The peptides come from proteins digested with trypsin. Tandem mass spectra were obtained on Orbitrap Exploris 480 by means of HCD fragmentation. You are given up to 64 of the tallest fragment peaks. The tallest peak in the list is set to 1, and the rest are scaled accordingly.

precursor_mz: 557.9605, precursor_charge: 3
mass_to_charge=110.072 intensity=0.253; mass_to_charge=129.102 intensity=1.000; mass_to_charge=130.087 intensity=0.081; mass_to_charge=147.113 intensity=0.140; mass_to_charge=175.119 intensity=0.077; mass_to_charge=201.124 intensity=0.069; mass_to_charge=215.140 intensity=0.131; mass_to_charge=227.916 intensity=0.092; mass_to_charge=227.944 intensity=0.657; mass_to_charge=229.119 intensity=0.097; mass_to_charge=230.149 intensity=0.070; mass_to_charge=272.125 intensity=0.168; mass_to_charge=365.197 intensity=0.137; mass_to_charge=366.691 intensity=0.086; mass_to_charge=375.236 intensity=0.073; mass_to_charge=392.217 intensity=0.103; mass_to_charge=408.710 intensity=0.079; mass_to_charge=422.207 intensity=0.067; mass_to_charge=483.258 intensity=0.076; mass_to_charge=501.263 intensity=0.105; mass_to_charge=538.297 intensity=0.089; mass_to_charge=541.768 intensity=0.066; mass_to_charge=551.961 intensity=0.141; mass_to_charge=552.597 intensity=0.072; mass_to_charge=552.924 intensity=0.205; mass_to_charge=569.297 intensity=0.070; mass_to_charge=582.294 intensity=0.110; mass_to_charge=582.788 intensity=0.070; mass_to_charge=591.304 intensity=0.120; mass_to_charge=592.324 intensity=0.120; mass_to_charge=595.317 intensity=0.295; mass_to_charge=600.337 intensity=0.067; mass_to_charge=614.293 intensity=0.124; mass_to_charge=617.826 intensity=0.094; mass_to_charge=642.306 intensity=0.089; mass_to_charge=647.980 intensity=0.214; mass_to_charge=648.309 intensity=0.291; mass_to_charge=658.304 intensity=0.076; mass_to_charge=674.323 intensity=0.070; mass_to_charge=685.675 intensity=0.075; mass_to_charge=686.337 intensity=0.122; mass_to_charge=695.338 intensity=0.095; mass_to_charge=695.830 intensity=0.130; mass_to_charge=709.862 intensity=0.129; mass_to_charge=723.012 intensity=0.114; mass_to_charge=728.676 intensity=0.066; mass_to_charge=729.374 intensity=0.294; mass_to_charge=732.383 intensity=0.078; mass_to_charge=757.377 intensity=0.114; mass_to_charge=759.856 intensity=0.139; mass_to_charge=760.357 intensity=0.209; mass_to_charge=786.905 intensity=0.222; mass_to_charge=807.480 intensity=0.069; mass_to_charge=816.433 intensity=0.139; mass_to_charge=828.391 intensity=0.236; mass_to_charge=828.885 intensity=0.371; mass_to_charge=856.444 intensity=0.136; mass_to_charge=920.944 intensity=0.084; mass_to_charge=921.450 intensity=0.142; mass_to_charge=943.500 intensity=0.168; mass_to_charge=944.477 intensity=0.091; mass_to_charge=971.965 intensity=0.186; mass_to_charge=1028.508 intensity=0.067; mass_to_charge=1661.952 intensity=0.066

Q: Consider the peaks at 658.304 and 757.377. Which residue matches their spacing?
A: Delta = 99.073; match: valine (V) (residue mass 99.068).

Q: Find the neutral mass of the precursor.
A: Taking the proton mass 1.00728 off the m/z and then multiplying by 3 gives 1670.860 Da.

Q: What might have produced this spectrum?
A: VSEARDVVSHTVSSAK
Assignment confidence: confident

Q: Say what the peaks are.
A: 110.072 = Imm-H, 129.102 = y(1)-H2O, 130.087 = y(1)-NH3, 147.113 = y(1), 201.124 = y(2)-NH3, 365.197 = y(7)^2+, 392.217 = y(4), 408.710 = y(8)^2+, 551.961 = precursor-H2O^3+, 582.294 = b(11)-H2O^2+, 582.788 = b(11)-NH3^2+, 591.304 = b(11)^2+, 592.324 = y(6), 658.304 = b(6), 757.377 = b(7), 786.905 = y(15)^2+, 816.433 = y(8), 856.444 = b(8), 943.500 = b(9)